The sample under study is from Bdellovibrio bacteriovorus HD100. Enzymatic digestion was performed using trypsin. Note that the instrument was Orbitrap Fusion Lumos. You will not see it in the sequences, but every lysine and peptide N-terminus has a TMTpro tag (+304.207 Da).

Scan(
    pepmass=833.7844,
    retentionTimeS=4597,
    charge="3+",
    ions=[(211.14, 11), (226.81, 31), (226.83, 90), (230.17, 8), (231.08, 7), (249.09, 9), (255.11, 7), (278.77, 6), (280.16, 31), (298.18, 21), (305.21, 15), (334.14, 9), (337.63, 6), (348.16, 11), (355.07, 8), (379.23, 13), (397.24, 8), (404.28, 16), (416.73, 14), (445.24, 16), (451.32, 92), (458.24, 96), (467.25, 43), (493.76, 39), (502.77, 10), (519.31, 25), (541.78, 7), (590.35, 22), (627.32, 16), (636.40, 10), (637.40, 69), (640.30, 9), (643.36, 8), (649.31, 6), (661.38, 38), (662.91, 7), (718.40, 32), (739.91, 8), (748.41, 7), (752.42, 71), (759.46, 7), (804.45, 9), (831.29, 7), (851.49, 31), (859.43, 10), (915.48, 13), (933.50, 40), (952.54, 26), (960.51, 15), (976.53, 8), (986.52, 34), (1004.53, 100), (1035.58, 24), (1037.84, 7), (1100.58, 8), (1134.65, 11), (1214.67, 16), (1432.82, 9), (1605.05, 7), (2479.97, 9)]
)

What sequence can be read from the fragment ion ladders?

A neutral mass of 2498.331 Da follows from the precursor at m/z 833.7844 with charge 3+.

For the y series, read from the C-terminus and start from water plus a proton (19.018):
y1 451.32: +432.30 = K(+304.21)
y2 637.40: +186.08 = W
y3 752.42: +115.02 = D
y4 851.49: +99.07 = V
y5 952.54: +101.05 = T
Step from the final y ion to the whole peptide (MH+): 1546.80 = an open gap

For the b series, read from the N-terminus and start from a proton (1.007):
b1 404.28: +403.27 = V with the terminal +304.21
b2 519.31: +115.03 = D
b3 590.35: +71.04 = A
b4 661.38: +71.03 = A
b5 718.40: +57.02 = G
b7 933.50: +215.10 = perhaps N + T, or Q + S (order unknown)
b8 1004.53: +71.03 = A
b10 1214.67: +210.14 = perhaps L/I + P (order unknown)

From b 1214.67, y 952.54 and the neutral mass: 333.14 = perhaps F + W (order unknown)

Partial sequence: VDAAG{215.10}A{210.14}{333.14}TVDWK.

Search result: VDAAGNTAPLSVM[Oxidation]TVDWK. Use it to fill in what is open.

NT weighs 215.091, for the gap of 215.10.
PL weighs 210.137, for the gap of 210.14.
SVM[Oxidation] weighs 333.136, for the gap of 333.14.
The whole peptide comes to 2498.334 Da, against 2498.331 measured.

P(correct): 99%
Assigned peaks:
451.32,y1
637.40,y2
752.42,y3
851.49,y4
952.54,y5
748.41,y10 2+
404.28,b1
519.31,b2
590.35,b3
661.38,b4
718.40,b5
933.50,b7
1004.53,b8
1214.67,b10
1035.58,y6-CH4SO
1134.65,y7-CH4SO
915.48,b7-H2O
986.52,b8-H2O
976.53,a8
211.14,internal PL
231.08,internal M[Oxidation]T-H2O
249.09,internal M[Oxidation]T
280.16,internal PLS-H2O
298.18,internal PLS
334.14,internal SVM[Oxidation]
348.16,internal VM[Oxidation]T
397.24,internal PLSV
305.21,intact tag